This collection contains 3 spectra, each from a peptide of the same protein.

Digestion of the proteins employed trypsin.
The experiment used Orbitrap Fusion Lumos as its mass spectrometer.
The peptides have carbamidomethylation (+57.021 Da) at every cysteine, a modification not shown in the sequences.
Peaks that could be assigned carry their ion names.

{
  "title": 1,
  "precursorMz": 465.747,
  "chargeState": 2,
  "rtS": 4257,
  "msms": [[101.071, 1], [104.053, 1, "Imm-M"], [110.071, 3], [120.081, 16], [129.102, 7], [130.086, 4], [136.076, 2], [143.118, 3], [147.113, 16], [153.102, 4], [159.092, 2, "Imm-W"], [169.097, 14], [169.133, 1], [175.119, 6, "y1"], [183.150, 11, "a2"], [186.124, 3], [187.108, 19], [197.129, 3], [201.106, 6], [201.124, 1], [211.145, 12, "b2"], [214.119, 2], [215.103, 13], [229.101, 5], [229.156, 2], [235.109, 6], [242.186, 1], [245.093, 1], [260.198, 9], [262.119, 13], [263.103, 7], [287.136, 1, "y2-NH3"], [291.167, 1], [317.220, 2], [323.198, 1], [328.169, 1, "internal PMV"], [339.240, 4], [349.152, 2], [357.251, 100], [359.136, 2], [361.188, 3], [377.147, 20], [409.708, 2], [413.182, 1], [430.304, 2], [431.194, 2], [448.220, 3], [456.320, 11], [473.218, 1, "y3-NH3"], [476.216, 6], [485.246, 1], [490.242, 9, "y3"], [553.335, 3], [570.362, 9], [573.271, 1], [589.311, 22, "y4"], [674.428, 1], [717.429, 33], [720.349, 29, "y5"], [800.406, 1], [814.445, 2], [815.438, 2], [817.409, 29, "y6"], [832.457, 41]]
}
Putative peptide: IPMVWER
Probability correct: 0.98
Competing matches: none found
Probably co-isolated: VDFNVPLK, charge 2, m/z 466.27; its peaks: 147.113 [y1], 215.103 [b2], 260.198 [y2], 357.251 [y3], 456.320 [y4], 476.216 [b4], 570.362 [y5], 717.429 [y6], 832.457 [y7]

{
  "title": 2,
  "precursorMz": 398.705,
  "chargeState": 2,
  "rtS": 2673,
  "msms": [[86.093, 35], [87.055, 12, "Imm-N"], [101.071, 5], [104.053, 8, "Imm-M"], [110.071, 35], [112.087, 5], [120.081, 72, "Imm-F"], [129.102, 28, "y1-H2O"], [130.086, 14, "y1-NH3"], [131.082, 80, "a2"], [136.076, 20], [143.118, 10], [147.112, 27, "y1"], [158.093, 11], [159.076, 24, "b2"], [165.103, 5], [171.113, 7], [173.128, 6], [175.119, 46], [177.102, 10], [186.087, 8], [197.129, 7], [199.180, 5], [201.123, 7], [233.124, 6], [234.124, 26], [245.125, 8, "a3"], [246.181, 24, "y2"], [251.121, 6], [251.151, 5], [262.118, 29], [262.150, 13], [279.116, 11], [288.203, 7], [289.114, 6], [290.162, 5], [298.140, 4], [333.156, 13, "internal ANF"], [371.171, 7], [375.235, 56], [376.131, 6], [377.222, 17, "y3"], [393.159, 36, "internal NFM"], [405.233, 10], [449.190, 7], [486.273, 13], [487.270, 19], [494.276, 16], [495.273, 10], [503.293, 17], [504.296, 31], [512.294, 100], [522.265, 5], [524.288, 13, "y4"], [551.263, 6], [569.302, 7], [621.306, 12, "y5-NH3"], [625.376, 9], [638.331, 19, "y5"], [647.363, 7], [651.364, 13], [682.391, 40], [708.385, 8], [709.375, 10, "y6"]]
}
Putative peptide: SANFMVK
Probability correct: 0.99
Competing matches: none found

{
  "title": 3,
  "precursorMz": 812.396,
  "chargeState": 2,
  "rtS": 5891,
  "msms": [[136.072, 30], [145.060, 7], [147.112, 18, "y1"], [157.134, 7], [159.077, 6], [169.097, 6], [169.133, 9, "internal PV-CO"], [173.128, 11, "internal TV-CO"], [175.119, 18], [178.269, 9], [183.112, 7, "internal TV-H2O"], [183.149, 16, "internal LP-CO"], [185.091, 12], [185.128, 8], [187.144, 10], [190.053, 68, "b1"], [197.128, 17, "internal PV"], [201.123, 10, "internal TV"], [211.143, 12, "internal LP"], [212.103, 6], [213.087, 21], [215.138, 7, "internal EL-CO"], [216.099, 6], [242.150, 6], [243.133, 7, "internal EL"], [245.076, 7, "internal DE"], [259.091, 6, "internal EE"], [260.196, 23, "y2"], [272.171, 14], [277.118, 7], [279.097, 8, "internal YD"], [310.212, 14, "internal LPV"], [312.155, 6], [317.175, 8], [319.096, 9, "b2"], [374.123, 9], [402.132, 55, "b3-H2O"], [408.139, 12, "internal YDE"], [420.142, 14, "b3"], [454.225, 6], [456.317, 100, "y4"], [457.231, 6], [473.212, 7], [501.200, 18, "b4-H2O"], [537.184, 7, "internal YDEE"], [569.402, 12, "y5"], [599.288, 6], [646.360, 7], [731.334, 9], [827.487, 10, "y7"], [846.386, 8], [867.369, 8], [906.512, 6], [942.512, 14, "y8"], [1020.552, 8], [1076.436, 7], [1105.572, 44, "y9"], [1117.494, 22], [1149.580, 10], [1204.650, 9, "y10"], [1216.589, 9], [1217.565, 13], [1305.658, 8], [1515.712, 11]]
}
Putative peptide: [+42.0106]-M[+15.9949]ETVYDEELPVLK
Probability correct: 0.99
Competing matches: none found

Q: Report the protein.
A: N-acetyltransferase domain-containing protein (g.11303, A0A1B6GLA4, Cuerna arida).

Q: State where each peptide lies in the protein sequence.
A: METVYDEELPVLK (1-13), IPMVWER (17-23), SANFMVK (232-238).

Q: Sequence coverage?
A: 27 of 247 residues (11%).